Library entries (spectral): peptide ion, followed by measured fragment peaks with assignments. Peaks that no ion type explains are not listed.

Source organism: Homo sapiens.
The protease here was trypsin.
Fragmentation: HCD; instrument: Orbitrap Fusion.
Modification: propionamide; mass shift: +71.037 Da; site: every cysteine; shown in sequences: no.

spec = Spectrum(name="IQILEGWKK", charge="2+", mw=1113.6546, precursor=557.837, peaks=[(84.045, 3, "imm E-H2O"), (84.082, 10, "imm K-NH3"), (86.097, 100, "imm L/I"), (101.072, 2, "imm Q"), (102.056, 1, "imm E"), (129.103, 25, "y1-H2O"), (130.087, 4, "y1-NH3"), (147.113, 6, "y1"), (159.092, 5, "imm W"), (199.181, 1, "internal-IL-CO"), (214.156, 5, "a2"), (215.140, 2, "internal-LE-CO"), (225.124, 12, "b2-NH3"), (227.175, 2, "internal-IL"), (242.150, 34, "b2"), (243.133, 2, "internal-LE"), (244.109, 1, "internal-GW"), (257.196, 2, "y2-H2O"), (275.209, 8, "y2"), (300.156, 2, "internal-LEG"), (315.182, 3, "internal-WK"), (355.236, 4, "b3"), (373.151, 1, "internal-EGW"), (380.721, 2, "y6++"), (486.236, 3, "internal-LEGW"), (492.781, 3, "y8-NH3++"), (518.311, 7, "y4"), (647.354, 5, "y5"), (760.435, 12, "y6"), (873.521, 20, "y7"), (984.554, 4, "y8-NH3"), (1001.567, 3, "y8")])
Match probability: 99%

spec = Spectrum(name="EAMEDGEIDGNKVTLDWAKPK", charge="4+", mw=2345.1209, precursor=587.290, peaks=[(173.057, 14, "internal-DG"), (173.093, 38, "a2"), (183.077, 23, "b2-H2O"), (187.072, 36, "internal-GE"), (187.145, 9, "internal-TL-CO"), (197.129, 7, "internal-TL-H2O"), (200.140, 15, "internal-AK"), (201.088, 28, "b2"), (201.125, 10, "internal-VT"), (215.140, 9, "internal-TL"), (226.156, 25, "y2-H2O"), (227.067, 19, "internal-ED-H2O"), (229.119, 9, "internal-ID"), (233.096, 23, "internal-ME-CO"), (244.166, 100, "y2"), (245.077, 8, "internal-ED"), (261.091, 37, "internal-ME"), (284.088, 14, "internal-EDG-H2O"), (300.168, 6, "internal-GNK"), (302.098, 35, "internal-EDG"), (314.118, 40, "b3-H2O"), (330.166, 8, "internal-TLD"), (332.129, 6, "b3"), (372.262, 21, "y3"), (373.151, 11, "internal-DWA"), (376.118, 14, "internal-MED"), (399.236, 9, "internal-GNKV"), (415.195, 16, "internal-DGNK"), (431.142, 7, "internal-EDGE"), (443.300, 26, "y4"), (629.380, 38, "y5"), (678.887, 8, "y12++"), (736.403, 15, "y13++"), (736.902, 15, "y13++ isotope"), (744.405, 39, "y6"), (792.942, 10, "y14++"), (857.489, 20, "y7"), (958.540, 44, "y8"), (1057.612, 21, "y9")])
Match probability: 99%

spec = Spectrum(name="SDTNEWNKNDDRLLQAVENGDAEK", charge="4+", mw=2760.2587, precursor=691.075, peaks=[(201.088, 9, "internal-AE"), (203.067, 37, "b2"), (216.099, 19, "internal-TN"), (226.083, 14, "internal-NE-H2O"), (244.094, 17, "internal-NE"), (258.146, 20, "y2-H2O"), (276.156, 16, "y2"), (287.101, 7, "internal-NGD"), (304.115, 8, "b3"), (345.142, 16, "internal-TNE"), (347.194, 40, "y3"), (462.220, 9, "y4"), (519.243, 36, "y5"), (530.175, 7, "b5-NH3"), (547.200, 15, "b5"), (616.261, 10, "y6-NH3"), (633.286, 60, "y6"), (744.316, 36, "y7-H2O"), (762.329, 100, "y7"), (779.395, 8, "y14++"), (842.398, 8, "b14-H2O++"), (842.878, 8, "b14-NH3++"), (843.388, 11, "y8-H2O"), (851.402, 18, "b14++"), (853.744, 10, "y22+++"), (854.078, 22, "y22+++ isotope"), (861.396, 22, "y8"), (893.933, 10, "y16++"), (906.920, 12, "b15-NH3++"), (915.428, 27, "b15++"), (932.432, 23, "y9"), (942.436, 11, "b16-NH3++"), (950.941, 23, "b16++")])
Match probability: 99%